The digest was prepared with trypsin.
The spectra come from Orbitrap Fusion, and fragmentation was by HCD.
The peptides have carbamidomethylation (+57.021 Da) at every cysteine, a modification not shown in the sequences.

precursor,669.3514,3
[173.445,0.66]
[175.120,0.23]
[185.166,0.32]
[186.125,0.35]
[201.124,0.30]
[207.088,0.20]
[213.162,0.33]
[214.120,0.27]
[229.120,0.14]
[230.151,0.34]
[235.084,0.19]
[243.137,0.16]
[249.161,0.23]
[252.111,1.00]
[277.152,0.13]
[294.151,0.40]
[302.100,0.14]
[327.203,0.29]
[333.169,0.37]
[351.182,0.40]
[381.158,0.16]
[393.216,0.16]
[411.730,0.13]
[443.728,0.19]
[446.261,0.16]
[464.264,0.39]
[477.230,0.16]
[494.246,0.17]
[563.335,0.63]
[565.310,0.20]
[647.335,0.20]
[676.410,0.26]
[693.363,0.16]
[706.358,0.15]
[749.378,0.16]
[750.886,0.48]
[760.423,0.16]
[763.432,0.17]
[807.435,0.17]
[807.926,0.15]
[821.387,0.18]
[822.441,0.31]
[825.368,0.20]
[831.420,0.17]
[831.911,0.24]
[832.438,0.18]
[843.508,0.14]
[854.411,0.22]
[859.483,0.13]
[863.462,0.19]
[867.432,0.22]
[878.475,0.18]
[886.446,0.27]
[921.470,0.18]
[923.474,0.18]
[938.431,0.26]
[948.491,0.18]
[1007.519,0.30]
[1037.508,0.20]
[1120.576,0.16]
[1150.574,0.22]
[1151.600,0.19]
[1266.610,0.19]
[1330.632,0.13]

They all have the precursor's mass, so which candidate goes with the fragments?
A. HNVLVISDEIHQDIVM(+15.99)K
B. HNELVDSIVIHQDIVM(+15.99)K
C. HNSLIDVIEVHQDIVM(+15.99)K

Option A: HNVLVISDEIHQDIVM(+15.99)K.

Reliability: very high, 99%
Fragment ions: 230.151: y2-CH4SO, 235.084: b2-NH3, 252.111: b2, 294.151: y2, 327.203: int(NVL), 333.169: b3-H2O, 351.182: b3, 393.216: y3, 411.730: y7-CH4SO(2+), 443.728: y7(2+), 464.264: b4, 563.335: b5, 676.410: b6, 693.363: b12(2+), 749.378: y6, 750.886: b13(2+), 763.432: b7, 878.475: b8, 886.446: y7, 921.470: b16-H2O(2+), 1007.519: b9, 1330.632: y11